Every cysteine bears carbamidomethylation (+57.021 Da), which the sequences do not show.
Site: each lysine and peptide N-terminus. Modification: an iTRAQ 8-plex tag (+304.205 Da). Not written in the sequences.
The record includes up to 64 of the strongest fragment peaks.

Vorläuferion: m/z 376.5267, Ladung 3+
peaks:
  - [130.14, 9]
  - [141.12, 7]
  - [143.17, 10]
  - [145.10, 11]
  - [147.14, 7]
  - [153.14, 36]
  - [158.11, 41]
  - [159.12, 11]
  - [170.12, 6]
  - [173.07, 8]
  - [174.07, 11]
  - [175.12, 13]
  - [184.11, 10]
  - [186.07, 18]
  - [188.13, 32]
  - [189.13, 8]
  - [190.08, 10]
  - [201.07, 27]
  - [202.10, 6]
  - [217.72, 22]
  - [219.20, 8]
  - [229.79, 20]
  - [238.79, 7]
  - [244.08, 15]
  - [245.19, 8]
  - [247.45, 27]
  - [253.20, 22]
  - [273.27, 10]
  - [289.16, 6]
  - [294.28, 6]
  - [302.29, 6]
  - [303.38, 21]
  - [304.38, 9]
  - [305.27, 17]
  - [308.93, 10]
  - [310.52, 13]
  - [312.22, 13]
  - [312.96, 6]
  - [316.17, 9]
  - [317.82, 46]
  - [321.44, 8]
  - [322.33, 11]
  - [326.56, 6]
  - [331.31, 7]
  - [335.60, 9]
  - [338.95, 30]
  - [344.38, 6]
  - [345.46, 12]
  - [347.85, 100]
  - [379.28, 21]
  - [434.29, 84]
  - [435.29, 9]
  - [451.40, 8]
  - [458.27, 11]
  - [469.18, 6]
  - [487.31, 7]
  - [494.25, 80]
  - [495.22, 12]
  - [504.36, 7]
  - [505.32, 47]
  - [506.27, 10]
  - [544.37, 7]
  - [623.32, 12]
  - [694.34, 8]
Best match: EAEDGFR
Match probability: 99%
Alternatives: none close
Modified residues: only the fixed ones | Chemical formula: C41[13C]7H74N13[15N]O17 | Monoisotopic mass: 1126.5562 Da | Precursor mass error: +1.9 ppm | Cleavages seen: 6 of 6 | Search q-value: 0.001 | Observed mass: 1126.558 Da
Peak labels:
  158.11 y1-NH3
  175.12 y1
  238.79 y4-H2O++
  312.22 y5++
  317.82 b3++
  322.33 y2
  347.85 y6++
  379.28 y3
  434.29 b1
  435.29 b1 M+1
  487.31 b2-H2O
  494.25 y4
  495.22 y4 M+1
  505.32 b2
  506.27 b2 M+1
  623.32 y5
  694.34 y6

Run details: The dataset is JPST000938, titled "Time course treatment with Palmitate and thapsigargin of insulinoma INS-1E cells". The analysed material came from Rattus rattus. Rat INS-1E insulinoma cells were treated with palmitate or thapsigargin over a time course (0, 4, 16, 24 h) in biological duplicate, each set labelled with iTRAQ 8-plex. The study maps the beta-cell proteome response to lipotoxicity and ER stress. The sample was digested using trypsin. Acquisition details: instrument LTQ Orbitrap Velos, fragmentation CID. The fragment scans are low resolution (about ±0.5 m/z).